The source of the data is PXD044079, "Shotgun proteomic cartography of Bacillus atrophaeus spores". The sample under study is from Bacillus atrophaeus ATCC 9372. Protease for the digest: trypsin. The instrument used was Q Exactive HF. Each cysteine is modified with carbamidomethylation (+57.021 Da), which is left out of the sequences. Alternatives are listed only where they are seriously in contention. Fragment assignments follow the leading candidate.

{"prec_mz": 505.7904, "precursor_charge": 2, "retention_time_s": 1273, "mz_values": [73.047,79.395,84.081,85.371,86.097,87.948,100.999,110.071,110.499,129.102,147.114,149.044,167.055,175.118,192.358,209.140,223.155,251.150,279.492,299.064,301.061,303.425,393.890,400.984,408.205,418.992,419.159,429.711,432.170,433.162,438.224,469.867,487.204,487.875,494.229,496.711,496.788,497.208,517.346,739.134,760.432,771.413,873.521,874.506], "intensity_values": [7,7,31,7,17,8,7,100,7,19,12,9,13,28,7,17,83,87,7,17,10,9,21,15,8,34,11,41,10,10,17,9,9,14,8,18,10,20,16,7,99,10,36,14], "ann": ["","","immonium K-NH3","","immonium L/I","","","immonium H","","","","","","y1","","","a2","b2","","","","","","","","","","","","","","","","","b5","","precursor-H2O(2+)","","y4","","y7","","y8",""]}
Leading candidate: HLGADLTKR (prob. 99%)
Mods: none; Calculated mass: 1009.5669 Da; Error: -0.6 ppm; Intensity explained: 54%; Protein match: Oligoendopeptidase F (BATR1942_14395, A0ABN3ZHZ2); Residues: 563-571; Protein's organism: Bacillus atrophaeus; Neutral mass: 1009.566 Da; Order taken from the database: G3-D5, L6-K8